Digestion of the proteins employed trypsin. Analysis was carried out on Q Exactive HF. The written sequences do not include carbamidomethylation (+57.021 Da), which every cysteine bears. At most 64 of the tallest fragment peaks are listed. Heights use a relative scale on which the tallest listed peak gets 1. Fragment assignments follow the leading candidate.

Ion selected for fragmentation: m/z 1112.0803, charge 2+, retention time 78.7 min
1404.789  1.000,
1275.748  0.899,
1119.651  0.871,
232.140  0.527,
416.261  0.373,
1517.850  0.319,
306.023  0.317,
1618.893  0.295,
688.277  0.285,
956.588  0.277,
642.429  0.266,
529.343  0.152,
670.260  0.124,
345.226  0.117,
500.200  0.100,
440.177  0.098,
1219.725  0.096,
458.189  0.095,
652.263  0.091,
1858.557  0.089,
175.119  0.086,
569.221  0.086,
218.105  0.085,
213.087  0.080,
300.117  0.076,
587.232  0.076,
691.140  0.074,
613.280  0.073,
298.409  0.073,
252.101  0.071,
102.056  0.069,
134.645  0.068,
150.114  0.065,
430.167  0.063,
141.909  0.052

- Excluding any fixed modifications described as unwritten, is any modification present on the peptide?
  No modification to report.

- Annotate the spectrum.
  175.119 y1 +R, 232.140 y2 +G, 345.226 y3 +I, 416.261 y4 +A, 529.343 y5 +L, 642.429 y6 +L, 956.588 y9 +NTV, 1119.651 y10 +Y, 1275.748 y12 +GV, 1404.789 y13 +E, 1517.850 y14 +I, 1618.893 y15 +T, 300.117 b3-18, 458.189 b5-18, 587.232 b6-18, 688.277 b7-18, 102.056 imm(E)

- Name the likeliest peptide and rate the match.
  STEGTETIEGVYNTVLLAIGR
Confidence in the match: firm

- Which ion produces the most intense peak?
  The ion y13 gives the peak at m/z 1404.789; it corresponds to the last 13 residues (EGVYNTVLLAIGR), charge 1+.